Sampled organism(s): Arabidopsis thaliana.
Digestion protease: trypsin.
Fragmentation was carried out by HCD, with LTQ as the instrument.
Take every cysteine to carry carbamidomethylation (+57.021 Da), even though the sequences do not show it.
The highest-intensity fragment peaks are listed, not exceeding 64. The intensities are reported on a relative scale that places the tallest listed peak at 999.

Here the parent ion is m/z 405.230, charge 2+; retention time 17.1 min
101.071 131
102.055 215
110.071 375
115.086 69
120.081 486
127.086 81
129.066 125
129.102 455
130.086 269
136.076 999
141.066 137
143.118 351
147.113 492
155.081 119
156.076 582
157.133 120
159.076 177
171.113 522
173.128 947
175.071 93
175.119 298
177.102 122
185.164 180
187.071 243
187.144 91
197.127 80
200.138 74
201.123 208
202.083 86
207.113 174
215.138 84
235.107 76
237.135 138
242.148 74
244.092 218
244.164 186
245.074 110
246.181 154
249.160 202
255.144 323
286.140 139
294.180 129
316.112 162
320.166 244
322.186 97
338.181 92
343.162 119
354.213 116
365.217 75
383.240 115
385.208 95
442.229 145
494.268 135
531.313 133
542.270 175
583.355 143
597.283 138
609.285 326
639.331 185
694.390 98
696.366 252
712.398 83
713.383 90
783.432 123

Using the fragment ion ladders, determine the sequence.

Precursor m/z 405.230 at 2+ works out to 808.445 Da neutral mass.

From a start of water plus a proton (19.018), the y ions read from the C-terminal end:
y1 156.076: +137.058 = H
y2 255.144: +99.068 = V
y3 354.213: +99.069 = V
y? 696.366: +342.153 = a gap that this step does not resolve
The last y ion falls 113.09 short of MH+, which corresponds to L/I

The b series goes from the N-terminus, and its starting value is a proton (1.007):
b2 171.113: +170.106 = a gap that may be A + V, or G + L/I (this step gives no order)
b3 242.148: +71.035 = A

Given the precursor mass, the b ion at 171.113 and the y ion at 696.366 break bonds that are 57.02 apart: G
Given the precursor mass, the b ion at 242.148 and the y ion at 354.213 break bonds that are 214.10 apart: a gap that may be D + V (this step gives no order)

From these steps alone: LGA<214.10>VVH. L = Leu or Ile.

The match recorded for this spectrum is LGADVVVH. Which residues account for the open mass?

DV accounts for the 214.10 gap (calc. 214.095).
Its calculated mass is 808.444 Da, and the precursor gives 808.445.

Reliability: 99%
Labelled peaks: immonium H (110.071); a2 (143.118); y1 (156.076); b2 (171.113); y2-H2O (237.135); b3 (242.148); y2 (255.144); y3 (354.213); y7 (696.366)